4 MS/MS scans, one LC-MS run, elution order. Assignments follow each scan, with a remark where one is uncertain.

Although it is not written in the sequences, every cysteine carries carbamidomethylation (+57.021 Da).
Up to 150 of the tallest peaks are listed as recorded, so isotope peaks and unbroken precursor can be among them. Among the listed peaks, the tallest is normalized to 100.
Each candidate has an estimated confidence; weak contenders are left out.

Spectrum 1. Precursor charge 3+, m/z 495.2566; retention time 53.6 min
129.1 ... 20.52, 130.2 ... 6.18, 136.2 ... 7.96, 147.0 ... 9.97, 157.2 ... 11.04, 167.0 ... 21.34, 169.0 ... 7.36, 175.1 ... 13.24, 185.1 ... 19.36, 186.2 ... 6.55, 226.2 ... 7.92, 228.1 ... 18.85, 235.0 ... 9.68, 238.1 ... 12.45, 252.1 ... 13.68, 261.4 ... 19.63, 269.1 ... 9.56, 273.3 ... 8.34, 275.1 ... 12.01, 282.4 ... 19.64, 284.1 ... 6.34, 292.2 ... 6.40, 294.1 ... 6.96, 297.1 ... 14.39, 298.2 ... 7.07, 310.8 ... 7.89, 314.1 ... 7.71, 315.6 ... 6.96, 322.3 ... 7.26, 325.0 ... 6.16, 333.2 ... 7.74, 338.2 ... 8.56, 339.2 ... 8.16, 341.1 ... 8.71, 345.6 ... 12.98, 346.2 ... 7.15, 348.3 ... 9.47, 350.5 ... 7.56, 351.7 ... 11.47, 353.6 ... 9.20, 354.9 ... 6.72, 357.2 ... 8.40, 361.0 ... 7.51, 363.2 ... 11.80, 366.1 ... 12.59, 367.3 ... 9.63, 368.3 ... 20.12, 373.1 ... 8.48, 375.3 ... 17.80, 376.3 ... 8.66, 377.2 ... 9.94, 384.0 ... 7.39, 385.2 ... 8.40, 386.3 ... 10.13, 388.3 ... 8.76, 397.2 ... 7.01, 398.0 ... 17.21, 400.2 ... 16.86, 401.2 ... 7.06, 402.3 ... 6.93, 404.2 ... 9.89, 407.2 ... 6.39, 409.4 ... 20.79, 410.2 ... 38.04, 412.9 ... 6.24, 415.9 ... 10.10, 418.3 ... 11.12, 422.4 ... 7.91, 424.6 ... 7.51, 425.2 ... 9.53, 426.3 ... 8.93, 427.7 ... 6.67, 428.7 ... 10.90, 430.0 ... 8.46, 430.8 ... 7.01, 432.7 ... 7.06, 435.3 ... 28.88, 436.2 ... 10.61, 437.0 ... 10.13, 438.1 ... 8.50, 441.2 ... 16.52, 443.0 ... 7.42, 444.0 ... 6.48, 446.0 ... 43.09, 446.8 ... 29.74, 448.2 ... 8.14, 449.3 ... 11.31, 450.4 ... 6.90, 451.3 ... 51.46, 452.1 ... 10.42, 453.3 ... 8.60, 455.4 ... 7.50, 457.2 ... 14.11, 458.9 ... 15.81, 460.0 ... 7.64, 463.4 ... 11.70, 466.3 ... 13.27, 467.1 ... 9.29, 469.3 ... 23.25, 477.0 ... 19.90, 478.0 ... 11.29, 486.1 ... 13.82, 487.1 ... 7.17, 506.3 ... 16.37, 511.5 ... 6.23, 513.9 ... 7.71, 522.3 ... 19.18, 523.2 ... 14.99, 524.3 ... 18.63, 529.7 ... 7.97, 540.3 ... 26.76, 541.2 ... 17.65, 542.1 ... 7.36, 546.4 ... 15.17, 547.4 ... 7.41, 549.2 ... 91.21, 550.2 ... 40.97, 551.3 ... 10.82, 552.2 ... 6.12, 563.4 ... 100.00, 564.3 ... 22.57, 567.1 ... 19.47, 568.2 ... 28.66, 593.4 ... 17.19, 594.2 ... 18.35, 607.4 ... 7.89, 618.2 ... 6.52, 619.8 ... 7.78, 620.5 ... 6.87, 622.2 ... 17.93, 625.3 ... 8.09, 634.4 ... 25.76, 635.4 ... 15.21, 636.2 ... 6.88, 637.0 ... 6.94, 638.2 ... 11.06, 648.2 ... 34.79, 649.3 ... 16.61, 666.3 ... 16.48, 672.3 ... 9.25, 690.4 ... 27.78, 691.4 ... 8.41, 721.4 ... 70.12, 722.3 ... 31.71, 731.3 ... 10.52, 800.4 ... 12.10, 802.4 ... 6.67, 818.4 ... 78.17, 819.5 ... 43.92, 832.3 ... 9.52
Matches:
  RAS(+79.97)ATVPSAPYRK [95%]
  RASAT(+79.97)VPSAPYRK [5%]
Protein's organism: Saccharomyces cerevisiae
Annotated peaks under the best match:
- a1 or y1-H2O, 129.1
- immonium Y, 136.2
- y1, 147.0
- b2, 228.1
- b3-H3PO4, 297.1
- b7-H3PO4 2+, 333.2
- y7 2+, 410.2
- y3 or b4, 466.3
- b5-H3PO4, 469.3
- b5-H2O, 549.2
- b5-H2O isotope, 550.2
- y4, 563.4
- y4 isotope, 564.3
- b5, 567.1
- y5, 634.4
- b6, 666.3
- y6, 721.4
- y6 isotope, 722.3
- y7, 818.4
- y7 isotope, 819.5

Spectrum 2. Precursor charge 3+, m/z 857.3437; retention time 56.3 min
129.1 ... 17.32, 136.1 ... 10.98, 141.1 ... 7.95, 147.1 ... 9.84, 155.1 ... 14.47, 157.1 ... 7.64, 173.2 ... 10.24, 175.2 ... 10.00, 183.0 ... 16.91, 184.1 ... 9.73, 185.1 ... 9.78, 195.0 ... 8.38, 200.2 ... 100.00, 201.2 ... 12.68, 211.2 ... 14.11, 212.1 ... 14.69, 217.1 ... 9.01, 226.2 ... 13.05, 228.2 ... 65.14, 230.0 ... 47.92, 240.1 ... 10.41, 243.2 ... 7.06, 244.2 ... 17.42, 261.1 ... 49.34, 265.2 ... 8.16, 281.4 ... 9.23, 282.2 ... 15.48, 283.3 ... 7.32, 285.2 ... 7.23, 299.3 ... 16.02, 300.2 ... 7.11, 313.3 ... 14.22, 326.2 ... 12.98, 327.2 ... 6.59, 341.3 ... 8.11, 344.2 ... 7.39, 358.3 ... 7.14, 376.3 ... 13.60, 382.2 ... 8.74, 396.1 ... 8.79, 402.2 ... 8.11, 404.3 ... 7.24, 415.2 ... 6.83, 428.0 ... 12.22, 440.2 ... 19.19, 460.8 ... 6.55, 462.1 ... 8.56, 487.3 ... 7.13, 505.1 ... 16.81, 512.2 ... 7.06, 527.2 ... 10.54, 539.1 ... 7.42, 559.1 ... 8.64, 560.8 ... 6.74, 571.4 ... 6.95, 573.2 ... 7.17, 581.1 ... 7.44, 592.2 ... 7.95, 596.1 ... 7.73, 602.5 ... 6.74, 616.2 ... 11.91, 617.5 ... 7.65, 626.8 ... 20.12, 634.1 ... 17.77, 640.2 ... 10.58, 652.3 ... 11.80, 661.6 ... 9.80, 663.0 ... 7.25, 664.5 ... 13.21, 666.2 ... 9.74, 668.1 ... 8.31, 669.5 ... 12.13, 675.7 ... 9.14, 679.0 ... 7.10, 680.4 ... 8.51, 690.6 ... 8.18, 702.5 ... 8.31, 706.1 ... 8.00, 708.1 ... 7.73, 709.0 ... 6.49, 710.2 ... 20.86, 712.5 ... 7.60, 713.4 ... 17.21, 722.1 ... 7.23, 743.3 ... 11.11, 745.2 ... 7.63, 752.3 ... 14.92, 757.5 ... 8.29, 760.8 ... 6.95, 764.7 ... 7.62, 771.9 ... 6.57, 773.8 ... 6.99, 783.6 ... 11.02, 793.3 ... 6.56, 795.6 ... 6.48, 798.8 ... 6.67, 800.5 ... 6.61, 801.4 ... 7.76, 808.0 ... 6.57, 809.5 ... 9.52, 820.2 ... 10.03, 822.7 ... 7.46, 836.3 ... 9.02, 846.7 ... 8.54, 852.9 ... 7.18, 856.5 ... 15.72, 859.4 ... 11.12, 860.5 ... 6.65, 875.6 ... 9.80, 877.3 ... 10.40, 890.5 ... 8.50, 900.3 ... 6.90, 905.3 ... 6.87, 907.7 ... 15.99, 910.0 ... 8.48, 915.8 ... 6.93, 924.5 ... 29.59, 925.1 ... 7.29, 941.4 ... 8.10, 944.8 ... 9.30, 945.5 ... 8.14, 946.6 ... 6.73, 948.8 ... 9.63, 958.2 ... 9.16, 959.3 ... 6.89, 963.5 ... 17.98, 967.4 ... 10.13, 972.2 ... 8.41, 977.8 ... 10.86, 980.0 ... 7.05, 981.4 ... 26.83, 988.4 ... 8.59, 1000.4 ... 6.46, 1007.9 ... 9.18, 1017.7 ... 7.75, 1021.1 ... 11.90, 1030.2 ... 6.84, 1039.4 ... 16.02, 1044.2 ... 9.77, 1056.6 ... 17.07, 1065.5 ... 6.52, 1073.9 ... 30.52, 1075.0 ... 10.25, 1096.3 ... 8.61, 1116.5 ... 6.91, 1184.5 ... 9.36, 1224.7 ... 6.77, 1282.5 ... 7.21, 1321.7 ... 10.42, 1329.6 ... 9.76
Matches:
  NLATQTQNSSKQDS(+79.97)S(+79.97)ADEEDNK [40%]
  NLATQTQNSS(+79.97)KQDS(+79.97)SADEEDNK [25%]
  NLATQTQNSS(+79.97)KQDSS(+79.97)ADEEDNK [10%]
  NLATQTQNS(+79.97)SKQDS(+79.97)SADEEDNK [10%]
Protein's organism: Saccharomyces cerevisiae
Annotated peaks under the best match:
- y1-H2O, 129.1
- y1, 147.1
- a2, 200.2
- b2, 228.2
- y2-H2O, 243.2
- y2, 261.1
- b3-NH3, 282.2
- b3, 299.3
- y3-H2O, 358.3
- y3, 376.3
- b4-H2O, 382.2
- y4-H2O, 487.3
- y4, 505.1
- b14-H3PO4 2+, 743.3
- b7, 757.5
- y14-H3PO4 2+, 801.4
- y7, 820.2

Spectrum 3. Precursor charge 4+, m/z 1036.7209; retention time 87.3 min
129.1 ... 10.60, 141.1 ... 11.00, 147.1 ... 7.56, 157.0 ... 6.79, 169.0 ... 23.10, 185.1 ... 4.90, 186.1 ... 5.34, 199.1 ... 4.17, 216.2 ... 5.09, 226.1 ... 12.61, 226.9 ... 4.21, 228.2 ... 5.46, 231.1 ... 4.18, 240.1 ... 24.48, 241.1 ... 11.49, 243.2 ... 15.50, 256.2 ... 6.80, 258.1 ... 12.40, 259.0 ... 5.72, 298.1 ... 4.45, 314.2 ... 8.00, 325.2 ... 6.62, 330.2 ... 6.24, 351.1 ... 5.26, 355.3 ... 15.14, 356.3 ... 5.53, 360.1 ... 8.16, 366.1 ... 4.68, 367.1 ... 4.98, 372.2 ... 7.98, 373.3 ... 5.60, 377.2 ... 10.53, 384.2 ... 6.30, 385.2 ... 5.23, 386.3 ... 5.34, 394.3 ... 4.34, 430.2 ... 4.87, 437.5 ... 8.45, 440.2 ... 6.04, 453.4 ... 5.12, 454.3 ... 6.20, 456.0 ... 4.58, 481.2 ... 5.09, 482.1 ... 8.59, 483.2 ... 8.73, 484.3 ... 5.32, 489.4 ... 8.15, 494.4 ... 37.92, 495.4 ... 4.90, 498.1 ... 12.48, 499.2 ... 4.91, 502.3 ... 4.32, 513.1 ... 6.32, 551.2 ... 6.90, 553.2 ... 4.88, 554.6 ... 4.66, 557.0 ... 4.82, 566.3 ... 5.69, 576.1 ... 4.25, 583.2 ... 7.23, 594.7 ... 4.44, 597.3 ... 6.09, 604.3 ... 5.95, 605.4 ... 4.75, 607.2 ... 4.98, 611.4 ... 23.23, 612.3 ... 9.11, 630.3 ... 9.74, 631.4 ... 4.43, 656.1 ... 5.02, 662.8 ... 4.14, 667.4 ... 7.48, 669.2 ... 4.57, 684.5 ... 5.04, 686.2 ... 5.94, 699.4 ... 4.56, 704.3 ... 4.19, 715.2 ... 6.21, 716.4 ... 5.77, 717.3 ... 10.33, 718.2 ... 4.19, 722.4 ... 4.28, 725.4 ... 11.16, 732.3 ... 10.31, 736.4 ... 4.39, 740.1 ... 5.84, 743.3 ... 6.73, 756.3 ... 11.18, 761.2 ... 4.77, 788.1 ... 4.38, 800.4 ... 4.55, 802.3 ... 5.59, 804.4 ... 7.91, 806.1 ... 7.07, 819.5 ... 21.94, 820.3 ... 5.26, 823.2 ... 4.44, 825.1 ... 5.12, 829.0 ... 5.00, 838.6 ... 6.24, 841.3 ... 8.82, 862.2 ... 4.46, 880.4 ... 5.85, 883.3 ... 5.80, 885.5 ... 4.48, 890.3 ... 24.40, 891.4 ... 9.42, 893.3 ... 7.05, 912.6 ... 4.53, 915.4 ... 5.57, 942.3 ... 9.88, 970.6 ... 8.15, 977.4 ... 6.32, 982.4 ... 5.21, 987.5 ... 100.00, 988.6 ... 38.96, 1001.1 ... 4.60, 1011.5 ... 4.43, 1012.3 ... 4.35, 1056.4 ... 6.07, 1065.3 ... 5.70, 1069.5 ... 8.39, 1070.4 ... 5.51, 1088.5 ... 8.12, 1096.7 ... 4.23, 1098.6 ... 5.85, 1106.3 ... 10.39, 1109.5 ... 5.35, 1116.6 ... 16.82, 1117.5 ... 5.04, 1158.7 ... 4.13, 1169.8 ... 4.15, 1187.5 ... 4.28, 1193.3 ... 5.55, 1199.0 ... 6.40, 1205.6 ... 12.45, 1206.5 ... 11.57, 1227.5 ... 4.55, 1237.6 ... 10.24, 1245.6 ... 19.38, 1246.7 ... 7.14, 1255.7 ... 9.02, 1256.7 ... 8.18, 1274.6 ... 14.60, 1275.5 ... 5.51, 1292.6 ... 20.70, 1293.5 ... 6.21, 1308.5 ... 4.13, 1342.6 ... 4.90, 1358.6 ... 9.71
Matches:
  DDEESKGESEVSPQEQNQEQGSEPAAIEEPASQNITEK [90%]
Protein's organism: Saccharomyces cerevisiae
Annotated peaks:
- y1-H2O, 129.1
- y1, 147.1
- b2, 231.1
- y2-H2O, 258.1
- b3, 360.1
- y3, 377.2
- b9 2+, 489.4
- y9 2+, 494.4
- y5, 604.3
- b6, 704.3
- y6, 732.3
- b7-H2O, 743.3
- b7, 761.2
- y7, 819.5
- y7 isotope, 820.3
- b8, 890.3
- b8 isotope, 891.4
- b9, 977.4
- y9, 987.5
- y9 isotope, 988.6
- b10-H2O, 1088.5
- y10-H2O, 1098.6
- b10, 1106.3
- y10, 1116.6
- y10 isotope, 1117.5
- b11-H2O, 1187.5
- b11, 1205.6
- b11 isotope, 1206.5
- y11, 1245.6
- y11 isotope, 1246.7
- b12, 1292.6
- b12 isotope, 1293.5

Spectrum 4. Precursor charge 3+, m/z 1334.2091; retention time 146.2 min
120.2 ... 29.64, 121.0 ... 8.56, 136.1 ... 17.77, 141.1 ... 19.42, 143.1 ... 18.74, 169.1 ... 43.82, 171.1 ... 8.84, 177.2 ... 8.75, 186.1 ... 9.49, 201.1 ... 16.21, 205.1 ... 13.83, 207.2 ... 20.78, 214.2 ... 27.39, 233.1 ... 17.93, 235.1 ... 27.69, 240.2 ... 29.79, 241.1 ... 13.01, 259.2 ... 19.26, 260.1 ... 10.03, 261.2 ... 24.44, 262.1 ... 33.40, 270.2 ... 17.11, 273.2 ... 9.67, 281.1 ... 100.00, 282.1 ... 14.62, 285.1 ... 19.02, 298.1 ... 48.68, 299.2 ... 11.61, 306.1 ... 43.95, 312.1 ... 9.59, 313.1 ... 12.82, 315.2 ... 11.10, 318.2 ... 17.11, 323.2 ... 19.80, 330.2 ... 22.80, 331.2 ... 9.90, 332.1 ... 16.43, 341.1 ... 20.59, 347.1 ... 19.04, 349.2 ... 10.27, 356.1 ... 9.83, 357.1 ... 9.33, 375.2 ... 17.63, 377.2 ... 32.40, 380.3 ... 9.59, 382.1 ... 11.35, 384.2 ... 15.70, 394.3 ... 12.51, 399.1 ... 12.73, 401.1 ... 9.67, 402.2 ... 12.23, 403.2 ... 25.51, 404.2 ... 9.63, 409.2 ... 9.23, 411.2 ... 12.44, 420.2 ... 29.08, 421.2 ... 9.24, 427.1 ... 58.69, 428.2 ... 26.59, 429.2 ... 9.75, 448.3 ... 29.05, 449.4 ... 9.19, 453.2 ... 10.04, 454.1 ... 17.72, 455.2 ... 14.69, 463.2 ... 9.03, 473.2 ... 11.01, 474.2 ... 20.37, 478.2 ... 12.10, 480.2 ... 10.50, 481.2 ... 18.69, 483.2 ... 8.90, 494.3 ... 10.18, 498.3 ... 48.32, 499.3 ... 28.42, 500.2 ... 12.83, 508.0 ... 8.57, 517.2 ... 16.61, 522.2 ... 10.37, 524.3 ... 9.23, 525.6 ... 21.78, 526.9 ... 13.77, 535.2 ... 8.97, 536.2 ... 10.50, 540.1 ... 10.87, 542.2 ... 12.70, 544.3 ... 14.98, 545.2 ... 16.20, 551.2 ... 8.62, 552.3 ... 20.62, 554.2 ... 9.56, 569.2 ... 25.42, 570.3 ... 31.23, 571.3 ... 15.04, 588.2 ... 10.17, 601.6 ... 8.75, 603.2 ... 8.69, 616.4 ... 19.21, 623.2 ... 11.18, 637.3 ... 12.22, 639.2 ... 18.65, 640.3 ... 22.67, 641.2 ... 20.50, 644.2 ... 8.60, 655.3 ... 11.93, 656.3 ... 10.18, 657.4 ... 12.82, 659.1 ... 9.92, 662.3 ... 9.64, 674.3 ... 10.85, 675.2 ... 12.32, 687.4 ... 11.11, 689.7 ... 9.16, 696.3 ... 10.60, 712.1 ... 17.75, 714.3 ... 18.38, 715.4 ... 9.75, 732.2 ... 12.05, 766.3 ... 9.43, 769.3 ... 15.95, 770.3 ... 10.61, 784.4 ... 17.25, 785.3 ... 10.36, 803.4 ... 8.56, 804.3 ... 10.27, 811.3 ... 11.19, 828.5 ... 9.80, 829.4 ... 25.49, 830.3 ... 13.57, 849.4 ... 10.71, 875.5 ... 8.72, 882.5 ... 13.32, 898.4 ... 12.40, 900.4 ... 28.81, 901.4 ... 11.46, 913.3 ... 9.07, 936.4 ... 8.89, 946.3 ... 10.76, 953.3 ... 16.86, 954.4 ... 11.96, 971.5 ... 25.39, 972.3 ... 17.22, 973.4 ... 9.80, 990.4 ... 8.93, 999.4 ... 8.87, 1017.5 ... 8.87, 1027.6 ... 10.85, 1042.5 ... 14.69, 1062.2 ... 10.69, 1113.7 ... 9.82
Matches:
  YAAAAPAATSAAS(+79.97)GDAAPAEEAAAEEEEESDDDMGFGLFD [30%]
  YAAAAPAATSAASGDAAPAEEAAAEEEEES(+79.97)DDDMGFGLFD [30%]
  YAAAAPAATS(+79.97)AASGDAAPAEEAAAEEEEESDDDMGFGLFD [20%]
  YAAAAPAAT(+79.97)SAASGDAAPAEEAAAEEEEESDDDMGFGLFD [10%]
Protein's organism: Saccharomyces cerevisiae
Annotated peaks under the best match:
- immonium Y, 136.1
- a2, 207.2
- b2, 235.1
- y2, 281.1
- b3, 306.1
- b4, 377.2
- y3, 394.3
- b5, 448.3
- b5 isotope, 449.4
- b7, 616.4
- y6, 655.3
- b8, 687.4
- b10, 875.5
- b20 2+, 898.4
- y8, 901.4
- b12, 1017.5

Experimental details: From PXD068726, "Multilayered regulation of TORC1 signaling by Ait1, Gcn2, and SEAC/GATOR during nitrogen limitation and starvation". Material from Saccharomyces cerevisiae was analysed. Protease used: trypsin. The mass spectrometer was Orbitrap Fusion Lumos. Low-resolution MS/MS; allow 0.5 m/z on fragment masses.